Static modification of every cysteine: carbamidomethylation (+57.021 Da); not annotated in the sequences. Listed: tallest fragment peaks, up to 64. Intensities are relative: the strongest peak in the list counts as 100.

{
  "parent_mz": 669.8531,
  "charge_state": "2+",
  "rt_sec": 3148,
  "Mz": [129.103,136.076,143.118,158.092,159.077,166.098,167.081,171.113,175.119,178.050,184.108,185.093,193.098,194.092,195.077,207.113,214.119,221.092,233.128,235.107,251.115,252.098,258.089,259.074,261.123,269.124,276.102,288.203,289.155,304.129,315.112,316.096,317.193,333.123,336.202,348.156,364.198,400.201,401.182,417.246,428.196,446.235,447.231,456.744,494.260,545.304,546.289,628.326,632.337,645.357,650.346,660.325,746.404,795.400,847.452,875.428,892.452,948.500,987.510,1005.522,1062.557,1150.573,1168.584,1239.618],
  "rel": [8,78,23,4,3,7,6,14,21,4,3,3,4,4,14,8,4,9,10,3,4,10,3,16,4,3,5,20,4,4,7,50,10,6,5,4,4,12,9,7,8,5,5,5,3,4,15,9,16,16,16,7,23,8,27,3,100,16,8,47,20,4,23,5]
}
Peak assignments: 175.119 is y1, 288.203 is y2, 417.246 is y3, 546.289 is y4, 645.357 is y5, 746.404 is y6, 847.452 is y7, 948.500 is y8, 1005.522 is y9, 1168.584 is y10, 1239.618 is y11, 171.113 is b2, 158.092 is y1-17, 628.326 is y5-17, 987.510 is y9-18, 494.260 is y9-18^2+, 1150.573 is y10-18, 143.118 is a2, 159.077 is int(GT), 193.098 is int(YG-28), 207.113 is int(AY-28), 221.092 is int(YG), 235.107 is int(AY), 136.076 is imm(Y)
What it could be:
#1 VAYGTTTVEEIR - 0.90
Mods: none
Error: +6.7 ppm
Backbone bonds with an ion: 11 of 11
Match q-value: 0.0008
Precursor neutral mass: 1337.692 Da

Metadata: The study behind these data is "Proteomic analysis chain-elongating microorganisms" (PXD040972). Conditions of this sample: organism: Clostridium kluyveri-dominated enrichment culture; material: cell pellet; medium: mineral medium. Protein cleavage by trypsin. Data were collected with HCD fragmentation on Q Exactive.